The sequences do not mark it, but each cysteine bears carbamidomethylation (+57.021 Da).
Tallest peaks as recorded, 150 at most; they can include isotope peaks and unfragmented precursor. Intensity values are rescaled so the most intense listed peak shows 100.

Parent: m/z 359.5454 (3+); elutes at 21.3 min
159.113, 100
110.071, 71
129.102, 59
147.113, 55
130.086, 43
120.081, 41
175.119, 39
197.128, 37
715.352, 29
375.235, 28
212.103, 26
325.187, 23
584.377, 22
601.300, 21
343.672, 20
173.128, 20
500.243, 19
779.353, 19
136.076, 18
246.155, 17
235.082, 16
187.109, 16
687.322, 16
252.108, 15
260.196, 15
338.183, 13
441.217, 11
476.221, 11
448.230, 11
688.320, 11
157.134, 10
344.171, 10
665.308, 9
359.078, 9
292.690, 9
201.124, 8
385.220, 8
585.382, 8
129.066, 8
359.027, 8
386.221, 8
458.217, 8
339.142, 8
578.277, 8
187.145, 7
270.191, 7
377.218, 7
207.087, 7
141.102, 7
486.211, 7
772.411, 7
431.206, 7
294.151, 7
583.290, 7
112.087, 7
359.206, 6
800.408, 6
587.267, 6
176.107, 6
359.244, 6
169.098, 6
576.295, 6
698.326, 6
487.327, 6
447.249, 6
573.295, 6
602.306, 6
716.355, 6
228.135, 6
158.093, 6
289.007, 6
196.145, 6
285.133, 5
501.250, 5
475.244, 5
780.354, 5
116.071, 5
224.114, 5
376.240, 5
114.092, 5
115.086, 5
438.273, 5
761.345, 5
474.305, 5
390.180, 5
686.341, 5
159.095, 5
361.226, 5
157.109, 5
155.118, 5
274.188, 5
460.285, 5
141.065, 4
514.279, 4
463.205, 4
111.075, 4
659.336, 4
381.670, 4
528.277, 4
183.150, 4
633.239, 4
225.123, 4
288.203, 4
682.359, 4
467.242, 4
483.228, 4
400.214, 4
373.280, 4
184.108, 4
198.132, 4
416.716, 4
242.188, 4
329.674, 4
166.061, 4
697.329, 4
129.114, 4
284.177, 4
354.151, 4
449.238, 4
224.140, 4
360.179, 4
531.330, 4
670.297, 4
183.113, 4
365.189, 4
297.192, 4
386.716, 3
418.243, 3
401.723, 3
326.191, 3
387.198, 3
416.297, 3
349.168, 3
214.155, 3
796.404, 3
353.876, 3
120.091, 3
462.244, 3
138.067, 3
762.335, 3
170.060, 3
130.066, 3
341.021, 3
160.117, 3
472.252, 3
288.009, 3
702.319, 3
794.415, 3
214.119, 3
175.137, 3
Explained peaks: [(147.113, "y1 +K"), (260.196, "y2 +I"), (373.280, "y3 +I"), (187.145, "y3 2+"), (487.327, "y4 +N"), (584.377, "y5 +P"), (292.690, "y5 2+"), (361.226, "y6 2+ +H"), (418.243, "y7 2+ +N"), (129.102, "y1-H2O"), (130.086, "y1-NH3"), (242.188, "y2-H2O"), (284.177, "y5-NH3 2+"), (224.140, "b2-H2O"), (225.123, "b2-NH3"), (338.183, "b3-H2O"), (475.244, "b4-H2O"), (476.221, "b4-NH3"), (686.341, "b6-H2O"), (687.322, "b6-NH3"), (343.672, "b6-H2O 2+"), (800.408, "b7-NH3"), (400.214, "b7-H2O 2+"), (214.155, "a2"), (325.187, "PNI internal"), (438.273, "PNII internal"), (462.244, "LNHP internal"), (463.205, "NHPN internal"), (110.071, "immonium H"), (111.075, "immonium H isotope"), (326.191, "PNI internal isotope"), (344.171, "b6-H2O 2+ isotope"), (585.382, "y5 isotope"), (688.320, "b6-NH3 isotope")]
Interpretation: QLNHPNIIK
Confidence: 99%
Chemical formula: C48H81N15O13; Calculated mass: 1075.6138 Da; Mass error: +0.5 ppm; Cleavages seen: 7 of 8; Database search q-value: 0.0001; Protein's organism: Homo sapiens; Precursor neutral mass: 1075.614 Da; Stretches of unproven order: Q1-L2
Likely also present: LSVNSHFM[Oxidation]K/3 at m/z 360.18, with b2 201.124, y2 294.151, y3 441.217, y4 578.277, y5 665.308, y6 779.353

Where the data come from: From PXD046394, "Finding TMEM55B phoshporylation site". The analysed material came from Homo sapiens. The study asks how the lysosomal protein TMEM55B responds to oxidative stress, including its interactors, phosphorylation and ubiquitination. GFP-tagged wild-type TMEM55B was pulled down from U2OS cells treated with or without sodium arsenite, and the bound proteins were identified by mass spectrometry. Conditions of this sample: strain: U2OS; material: cells; genotype: TMEM55B wild type-GFP expression (adenovirus); extract: GFP pull-down, gel band, chymotrypsin digest. Fragmentation by HCD; spectra measured on Orbitrap Fusion Lumos.